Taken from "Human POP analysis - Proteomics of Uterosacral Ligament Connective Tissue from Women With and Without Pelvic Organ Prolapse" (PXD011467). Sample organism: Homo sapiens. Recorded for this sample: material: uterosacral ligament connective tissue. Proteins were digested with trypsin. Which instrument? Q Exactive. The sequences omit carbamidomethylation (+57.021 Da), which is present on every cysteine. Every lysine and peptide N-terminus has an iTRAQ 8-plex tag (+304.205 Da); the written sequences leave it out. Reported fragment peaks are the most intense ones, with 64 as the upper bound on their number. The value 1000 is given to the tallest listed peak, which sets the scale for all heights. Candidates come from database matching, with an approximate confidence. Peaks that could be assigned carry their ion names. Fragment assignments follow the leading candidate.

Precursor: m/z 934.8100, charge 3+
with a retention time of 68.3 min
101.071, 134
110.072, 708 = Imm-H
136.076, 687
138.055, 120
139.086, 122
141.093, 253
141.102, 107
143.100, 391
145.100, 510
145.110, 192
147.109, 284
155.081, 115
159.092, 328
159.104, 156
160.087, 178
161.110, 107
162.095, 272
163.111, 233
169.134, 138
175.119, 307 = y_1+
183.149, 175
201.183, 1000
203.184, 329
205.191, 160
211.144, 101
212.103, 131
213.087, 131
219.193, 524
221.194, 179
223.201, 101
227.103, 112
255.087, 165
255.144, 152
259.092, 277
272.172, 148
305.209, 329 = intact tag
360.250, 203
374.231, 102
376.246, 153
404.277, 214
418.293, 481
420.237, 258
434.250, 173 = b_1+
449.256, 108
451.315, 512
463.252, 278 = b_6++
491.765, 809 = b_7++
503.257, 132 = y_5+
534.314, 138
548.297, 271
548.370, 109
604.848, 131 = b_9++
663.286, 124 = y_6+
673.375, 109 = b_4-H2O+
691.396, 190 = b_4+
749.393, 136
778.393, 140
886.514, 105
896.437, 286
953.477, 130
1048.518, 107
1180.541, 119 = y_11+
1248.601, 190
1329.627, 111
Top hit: EVGTPHGIILDSVDAAFICPGSSR, probability 0.90
PTMs: only the fixed ones; Chemical formula: C115[13C]7H196N33[15N]O39S; Theoretical neutral mass: 2801.4325 Da; Error: -8.7 ppm; Intensity explained: 22%; Protein match: Hemopexin (HPX, P02790); Protein positions: 348-371; Neutral mass: 2801.408 Da